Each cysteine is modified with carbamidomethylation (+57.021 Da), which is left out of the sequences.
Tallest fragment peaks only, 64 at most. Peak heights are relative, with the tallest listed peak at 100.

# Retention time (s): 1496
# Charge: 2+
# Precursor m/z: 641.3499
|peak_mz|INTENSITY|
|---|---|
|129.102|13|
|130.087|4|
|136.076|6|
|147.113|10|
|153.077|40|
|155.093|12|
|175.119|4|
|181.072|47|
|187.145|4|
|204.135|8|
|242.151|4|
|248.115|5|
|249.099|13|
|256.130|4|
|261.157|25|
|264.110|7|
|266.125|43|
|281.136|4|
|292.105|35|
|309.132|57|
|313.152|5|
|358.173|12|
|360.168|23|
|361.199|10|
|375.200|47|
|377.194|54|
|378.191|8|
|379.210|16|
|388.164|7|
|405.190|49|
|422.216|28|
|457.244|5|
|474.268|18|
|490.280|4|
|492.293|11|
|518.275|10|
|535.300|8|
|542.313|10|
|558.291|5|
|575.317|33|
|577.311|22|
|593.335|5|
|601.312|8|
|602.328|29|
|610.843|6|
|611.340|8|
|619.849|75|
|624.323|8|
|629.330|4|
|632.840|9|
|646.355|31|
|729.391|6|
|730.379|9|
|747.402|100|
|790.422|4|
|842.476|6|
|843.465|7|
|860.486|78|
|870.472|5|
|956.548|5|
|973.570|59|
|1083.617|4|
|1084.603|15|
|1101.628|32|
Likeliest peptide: (+43.01)-HQLITATVNGGK
Confidence: high, 90%
Formula: C54H92N18O18; Mass error: +1.2 ppm; Share of listed intensity explained: 68%; Cleavages seen: 11 of 11; Precursor neutral mass: 1280.685 Da; Order not shown by the fragments: none
Fragment matches:
| m/z | ion |
|---|---|
| 129.102 | y1-H2O |
| 130.087 | y1-NH3 |
| 147.113 | y1 |
| 153.077 | a1 |
| 181.072 | b1 |
| 204.135 | y2 |
| 242.151 | internal-QL |
| 261.157 | y3 |
| 281.136 | a2 |
| 292.105 | b2-NH3 |
| 309.132 | b2 |
| 358.173 | y4-NH3 |
| 375.200 | y4 |
| 405.190 | b3-NH3 |
| 422.216 | b3 |
| 457.244 | y5-NH3 |
| 474.268 | y5 |
| 518.275 | b4-NH3 |
| 535.300 | b4 |
| 542.313 | y11-H2O²⁺ |
| 558.291 | y6-NH3 |
| 575.317 | y6 |
| 629.330 | y7-NH3 |
| 632.840 | prec-NH3²⁺ |
| 646.355 | y7 |
| 729.391 | y8-H2O |
| 730.379 | y8-NH3 |
| 747.402 | y8 |
| 790.422 | b7-H2O |
| 842.476 | y9-H2O |
| 843.465 | y9-NH3 |
| 860.486 | y9 |
| 956.548 | y10-NH3 |
| 973.570 | y10 |
| 1083.617 | y11-H2O |
| 1084.603 | y11-NH3 |
| 1101.628 | y11 |

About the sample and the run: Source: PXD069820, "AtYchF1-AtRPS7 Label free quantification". This one is from Arabidopsis thaliana. Sample details: material: whole seedlings; time: 11 days old. Peptides were generated by digestion with trypsin. Acquisition details: instrument Orbitrap Fusion Lumos, fragmentation HCD.